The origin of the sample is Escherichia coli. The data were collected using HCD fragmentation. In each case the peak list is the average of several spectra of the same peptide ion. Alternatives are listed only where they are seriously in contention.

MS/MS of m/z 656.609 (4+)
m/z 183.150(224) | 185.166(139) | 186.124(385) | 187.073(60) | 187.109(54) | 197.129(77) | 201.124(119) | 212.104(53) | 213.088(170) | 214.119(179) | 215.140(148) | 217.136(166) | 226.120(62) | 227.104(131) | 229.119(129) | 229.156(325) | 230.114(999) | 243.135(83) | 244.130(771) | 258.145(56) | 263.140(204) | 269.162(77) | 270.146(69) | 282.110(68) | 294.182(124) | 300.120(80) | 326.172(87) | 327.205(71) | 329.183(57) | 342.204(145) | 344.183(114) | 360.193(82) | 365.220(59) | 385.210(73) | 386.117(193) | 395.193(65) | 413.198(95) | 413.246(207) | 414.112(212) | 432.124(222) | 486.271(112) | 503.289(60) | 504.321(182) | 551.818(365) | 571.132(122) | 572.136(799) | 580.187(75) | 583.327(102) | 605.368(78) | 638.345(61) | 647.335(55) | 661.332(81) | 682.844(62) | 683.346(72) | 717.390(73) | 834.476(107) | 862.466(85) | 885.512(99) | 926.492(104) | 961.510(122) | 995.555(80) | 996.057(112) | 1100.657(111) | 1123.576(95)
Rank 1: NVLGSYGYSEIRLPIVEQTPLFK (fairly confident)
PTMs: none
Elemental formula: C122H191N29O35
Matched intensity: 15%
Cleavages seen: 8 of 22
Source protein: Histidine--tRNA ligase (hisS, P60906)
Residues: 31-53
Organism: Escherichia coli
Explained peaks: a2 at 186.124, b2 at 214.119, y2 at 294.182, b3 at 327.205, y4 at 504.321, y5 at 605.368, b12-H2O^2+ at 661.332, y7 at 862.466, y15^2+ at 885.512, y17^2+ at 995.555, y17^2+ 13C at 996.057